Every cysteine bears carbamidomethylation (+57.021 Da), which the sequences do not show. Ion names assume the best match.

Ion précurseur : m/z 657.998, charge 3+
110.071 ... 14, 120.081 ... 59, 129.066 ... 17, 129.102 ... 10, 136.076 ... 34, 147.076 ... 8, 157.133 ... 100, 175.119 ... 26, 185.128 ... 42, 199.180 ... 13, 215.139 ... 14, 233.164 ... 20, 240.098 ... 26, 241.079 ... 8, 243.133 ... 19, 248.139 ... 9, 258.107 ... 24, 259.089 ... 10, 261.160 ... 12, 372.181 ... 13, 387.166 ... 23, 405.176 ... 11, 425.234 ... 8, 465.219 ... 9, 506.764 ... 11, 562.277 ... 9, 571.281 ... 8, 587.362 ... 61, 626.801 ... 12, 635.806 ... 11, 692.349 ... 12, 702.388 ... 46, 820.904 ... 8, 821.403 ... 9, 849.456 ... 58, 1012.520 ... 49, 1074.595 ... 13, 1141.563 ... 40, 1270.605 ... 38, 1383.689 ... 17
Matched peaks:
175.12 y1
587.36 y5
849.46 y7
425.23 y7(2+)
1012.52 y8
506.76 y8(2+)
1141.56 y9
571.28 y9(2+)
635.81 y10(2+)
1383.69 y11
692.35 y11(2+)
185.13 b2
702.39 b6
1270.61 b10
562.28 y9-18(2+)
626.80 y10-18(2+)
820.90 y13-18(2+)
821.40 y13-17(2+)
157.13 a2
215.14 int(LE-28)
233.16 int(FL-28)
240.10 int(EQ-18)
243.13 int(LE)
258.11 int(EQ)
261.16 int(FL)
387.17 int(EQF-18)
405.18 int(EQF)
120.08 immonium F
136.08 immonium Y
Leading candidate: ALEQFLQ[Deamidated]EYFDGNLKR (99%)
PTMs: deamidation on Q7; Chemical formula: C90H134N22O28; Calculated monoisotopic mass: 1970.9738 Da; Explained intensity: 87%; Bond coverage: 9 of 15; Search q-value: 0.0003; Species: Mus musculus

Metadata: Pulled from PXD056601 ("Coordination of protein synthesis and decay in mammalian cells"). The sample derives from Mus musculus. The protease used was trypsin. Tandem mass spectra were obtained on Orbitrap Exploris 480 by means of HCD fragmentation.